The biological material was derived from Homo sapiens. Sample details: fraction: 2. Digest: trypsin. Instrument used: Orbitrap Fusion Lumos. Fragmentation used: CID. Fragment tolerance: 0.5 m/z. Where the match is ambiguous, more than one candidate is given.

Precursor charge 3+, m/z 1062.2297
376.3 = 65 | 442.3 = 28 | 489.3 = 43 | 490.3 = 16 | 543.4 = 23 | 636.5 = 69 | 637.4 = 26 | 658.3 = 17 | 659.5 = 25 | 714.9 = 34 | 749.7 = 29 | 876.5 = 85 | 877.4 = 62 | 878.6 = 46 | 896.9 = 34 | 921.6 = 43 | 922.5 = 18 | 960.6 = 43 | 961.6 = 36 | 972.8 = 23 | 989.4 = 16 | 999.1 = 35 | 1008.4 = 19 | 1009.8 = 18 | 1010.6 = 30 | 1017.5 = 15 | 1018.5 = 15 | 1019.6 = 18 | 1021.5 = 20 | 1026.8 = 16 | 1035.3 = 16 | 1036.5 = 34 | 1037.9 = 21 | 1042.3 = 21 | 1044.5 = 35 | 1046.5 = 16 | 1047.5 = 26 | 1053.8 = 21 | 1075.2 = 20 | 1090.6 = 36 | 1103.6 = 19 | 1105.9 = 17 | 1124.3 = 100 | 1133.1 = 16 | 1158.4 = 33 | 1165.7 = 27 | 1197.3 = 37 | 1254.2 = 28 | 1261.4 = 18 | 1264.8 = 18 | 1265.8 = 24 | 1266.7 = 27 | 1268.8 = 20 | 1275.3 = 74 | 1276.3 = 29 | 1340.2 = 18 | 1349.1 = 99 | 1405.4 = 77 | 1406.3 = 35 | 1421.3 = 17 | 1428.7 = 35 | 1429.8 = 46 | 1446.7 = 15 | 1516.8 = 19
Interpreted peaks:
- 376.3: y1
- 442.3: b2
- 489.3: y2
- 490.3: y2+i
- 543.4: b3
- 636.5: y3
- 637.4: y3+i
- 658.3: b10^2
- 896.9: b14^2
- 921.6: y6
- 922.5: y6+i
- 1010.6: b16^2
- 1019.6: y7-NH3
- 1036.5: y7
- 1046.5: b7
- 1075.2: b17^2
- 1103.6: b8
- 1165.7: y8
- 1264.8: y9
- 1275.3: b21^2
- 1349.1: b22^2
- 1405.4: b23^2
- 1428.7: b11 or y23^2
Suggested sequence: [+229.1629]-VITPYQDGPDISYLEVEDGDIFLK[+229.1629]
P(correct): 0.99
PTMs: a TMT 6/10/11-plex tag on the N-terminus and a TMT 6/10/11-plex tag on K24; Formula: C141[13C]8H228N28[15N]2O46; Calculated monoisotopic mass: 3183.6633 Da; Matched intensity: 41%; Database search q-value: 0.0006; Species: Homo sapiens; Neutral mass: 3183.667 Da